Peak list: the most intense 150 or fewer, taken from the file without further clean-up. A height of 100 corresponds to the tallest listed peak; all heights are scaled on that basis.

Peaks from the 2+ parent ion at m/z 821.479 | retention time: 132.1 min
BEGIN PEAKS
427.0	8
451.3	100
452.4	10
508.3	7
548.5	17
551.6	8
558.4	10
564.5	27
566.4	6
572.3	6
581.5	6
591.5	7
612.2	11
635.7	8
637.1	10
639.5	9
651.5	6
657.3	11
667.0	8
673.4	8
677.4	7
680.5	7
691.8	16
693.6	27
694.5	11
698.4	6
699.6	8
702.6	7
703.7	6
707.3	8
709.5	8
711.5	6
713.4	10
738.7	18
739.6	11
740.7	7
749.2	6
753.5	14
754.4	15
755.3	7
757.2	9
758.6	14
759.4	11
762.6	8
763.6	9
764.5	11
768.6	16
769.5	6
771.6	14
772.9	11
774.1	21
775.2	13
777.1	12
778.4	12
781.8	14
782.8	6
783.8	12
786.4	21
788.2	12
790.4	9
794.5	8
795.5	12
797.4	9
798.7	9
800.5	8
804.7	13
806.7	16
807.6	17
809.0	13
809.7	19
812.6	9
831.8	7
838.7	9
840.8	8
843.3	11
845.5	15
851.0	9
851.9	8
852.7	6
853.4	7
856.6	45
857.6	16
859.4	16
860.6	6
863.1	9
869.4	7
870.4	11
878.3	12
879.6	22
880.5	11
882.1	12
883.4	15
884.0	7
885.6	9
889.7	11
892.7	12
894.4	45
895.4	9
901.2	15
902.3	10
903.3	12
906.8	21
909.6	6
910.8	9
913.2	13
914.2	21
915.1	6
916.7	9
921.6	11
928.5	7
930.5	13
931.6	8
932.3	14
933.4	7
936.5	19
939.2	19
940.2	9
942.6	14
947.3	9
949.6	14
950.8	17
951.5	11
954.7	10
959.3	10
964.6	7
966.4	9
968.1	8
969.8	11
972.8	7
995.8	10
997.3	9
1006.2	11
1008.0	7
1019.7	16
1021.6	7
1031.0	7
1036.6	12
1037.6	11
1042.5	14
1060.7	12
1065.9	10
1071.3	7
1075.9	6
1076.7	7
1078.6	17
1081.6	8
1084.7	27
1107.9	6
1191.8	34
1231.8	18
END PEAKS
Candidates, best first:
  TPVLFDIYEIK[+304.2071] | confident
PTMs: a TMTpro tag on K11
Chemical formula: C73[13C]7H125N13[15N]2O21
Explained intensity: 21%
Bonds covered: 7 of 10
Species: Homo sapiens
Precursor neutral mass: 1640.943 Da
Residues the ladder does not order: T1-L4
Marked peaks: 451.3 y1, 564.5 y2, 693.6 y3, 856.6 y4, 1084.7 y6, 1231.8 y7, 558.4 b5, 673.4 b6, 786.4 b7, 949.6 b8, 1078.6 b9, 1191.8 b10, 812.6 p-18(2+), 452.4 y1 isotope, 694.5 y3 isotope, 857.6 y4 isotope

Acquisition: The sample was taken from Homo sapiens. Human cancer cells treated with alkynylated stereoprobes; labelled proteins enriched and analysed by multiplexed chemoproteomic LC-MS/MS on Orbitrap Fusion/Eclipse. Conditions of this sample: strain: Ramos; material: cells. enzyme=trypsin. The fragments were produced by CID. The fragment scans are low resolution (about ±0.5 m/z).